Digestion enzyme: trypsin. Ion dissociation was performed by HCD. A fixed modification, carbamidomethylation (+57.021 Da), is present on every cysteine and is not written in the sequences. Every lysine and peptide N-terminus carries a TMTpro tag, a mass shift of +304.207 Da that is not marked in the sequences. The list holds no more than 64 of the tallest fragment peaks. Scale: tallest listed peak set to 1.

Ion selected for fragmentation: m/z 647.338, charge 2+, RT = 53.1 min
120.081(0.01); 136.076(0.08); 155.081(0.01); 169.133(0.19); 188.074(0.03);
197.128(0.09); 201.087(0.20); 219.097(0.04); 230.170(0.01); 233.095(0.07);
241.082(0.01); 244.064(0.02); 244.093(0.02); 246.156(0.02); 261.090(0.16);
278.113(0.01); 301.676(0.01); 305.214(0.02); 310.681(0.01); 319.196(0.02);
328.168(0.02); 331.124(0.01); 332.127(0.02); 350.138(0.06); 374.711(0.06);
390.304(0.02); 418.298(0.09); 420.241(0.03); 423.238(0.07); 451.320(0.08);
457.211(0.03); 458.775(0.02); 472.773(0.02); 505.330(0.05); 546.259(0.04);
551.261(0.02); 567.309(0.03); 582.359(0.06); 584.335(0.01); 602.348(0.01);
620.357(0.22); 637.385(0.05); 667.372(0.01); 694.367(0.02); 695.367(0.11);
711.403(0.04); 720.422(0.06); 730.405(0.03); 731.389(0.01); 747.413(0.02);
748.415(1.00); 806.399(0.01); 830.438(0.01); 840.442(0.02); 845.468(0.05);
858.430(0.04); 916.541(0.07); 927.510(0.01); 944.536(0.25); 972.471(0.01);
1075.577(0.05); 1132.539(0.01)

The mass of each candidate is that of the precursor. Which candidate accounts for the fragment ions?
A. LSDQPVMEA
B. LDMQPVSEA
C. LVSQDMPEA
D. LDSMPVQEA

A, namely LSDQPVMEA.

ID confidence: high, 99%
Explained peaks: 219.10: y_2; 350.14: y_3; 546.26: y_5; 418.30: b_1; 505.33: b_2; 620.36: b_3; 748.42: b_4; 845.47: b_5; 944.54: b_6; 1075.58: b_7; 201.09: y_2-H2O; 332.13: y_3-H2O; 602.35: b_3-H2O; 730.41: b_4-H2O; 731.39: b_4-NH3; 927.51: b_6-NH3; 390.30: a_1; 720.42: a_4; 916.54: a_6; 169.13: internal PV-CO; 197.13: internal PV; 233.10: internal ME-CO; 244.09: internal DQ; 261.09: internal ME; 328.17: internal PVM; 331.12: internal SDQ; 457.21: internal PVME; 305.21: tag ion